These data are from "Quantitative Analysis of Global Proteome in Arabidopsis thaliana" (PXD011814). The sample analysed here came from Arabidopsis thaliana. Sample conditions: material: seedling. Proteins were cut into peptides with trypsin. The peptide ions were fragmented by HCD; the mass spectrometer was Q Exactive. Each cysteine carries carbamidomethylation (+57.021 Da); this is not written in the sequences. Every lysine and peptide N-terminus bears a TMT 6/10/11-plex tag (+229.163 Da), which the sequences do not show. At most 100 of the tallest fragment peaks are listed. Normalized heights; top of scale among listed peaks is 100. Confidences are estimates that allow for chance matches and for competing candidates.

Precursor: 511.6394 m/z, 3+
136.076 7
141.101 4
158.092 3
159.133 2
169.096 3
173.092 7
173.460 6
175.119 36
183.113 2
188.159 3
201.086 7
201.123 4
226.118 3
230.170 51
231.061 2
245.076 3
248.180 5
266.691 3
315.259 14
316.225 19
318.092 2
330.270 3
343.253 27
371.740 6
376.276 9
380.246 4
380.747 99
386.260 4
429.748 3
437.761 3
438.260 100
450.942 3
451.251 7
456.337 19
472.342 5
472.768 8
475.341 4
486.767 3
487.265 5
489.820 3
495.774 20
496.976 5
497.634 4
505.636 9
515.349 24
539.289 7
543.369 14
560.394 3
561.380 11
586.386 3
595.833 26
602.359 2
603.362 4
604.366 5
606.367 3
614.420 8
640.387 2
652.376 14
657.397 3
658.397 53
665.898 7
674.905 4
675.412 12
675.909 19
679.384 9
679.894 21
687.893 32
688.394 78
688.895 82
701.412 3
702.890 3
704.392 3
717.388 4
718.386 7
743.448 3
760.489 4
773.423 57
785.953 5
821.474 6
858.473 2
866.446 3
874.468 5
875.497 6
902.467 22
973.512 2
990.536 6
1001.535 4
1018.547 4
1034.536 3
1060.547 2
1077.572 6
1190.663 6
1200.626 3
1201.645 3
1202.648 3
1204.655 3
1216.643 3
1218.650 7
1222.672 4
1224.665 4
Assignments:
* 158.09 = y1-NH3
* 175.12 = y1
* 183.11 = int. LS-H2O
* 201.12 = int. LS
* 230.17 = tag ion
* 231.06 = int. N[Deamidated]D
* 245.08 = int. DE
* 266.69 = y2^2
* 315.26 = a1
* 316.23 = y3^2
* 318.09 = int. SN[Deamidated]D
* 343.25 = b1
* 371.74 = y4-H2O^2
* 380.75 = y4^2
* 429.75 = y5-NH3^2
* 438.26 = y5^2
* 456.34 = b2
* 486.77 = y6-H2O^2
* 487.27 = y6-NH3^2
* 495.77 = y6^2
* 505.64 = parent-H2O^3
* 515.35 = y2-NH3
* 539.29 = y7^2
* 543.37 = b3
* 595.83 = y8^2
* 614.42 = y3-NH3
* 640.39 = b4-H2O
* 658.40 = b4
* 679.89 = b8^2
* 760.49 = y4
* 773.42 = b5
* 874.47 = a6
* 902.47 = b6
* 973.51 = y6-NH3
* 990.54 = y6
* 1001.54 = b7
* 1060.55 = y7-NH3
* 1077.57 = y7
* 1190.66 = y8
Peptide: ILSN[Deamidated]DEVKR (99%)
Modified residues: deamidation on N4
Calculated mass: 1531.8976 Da
Error: -0.8 ppm
Order not shown by the fragments: none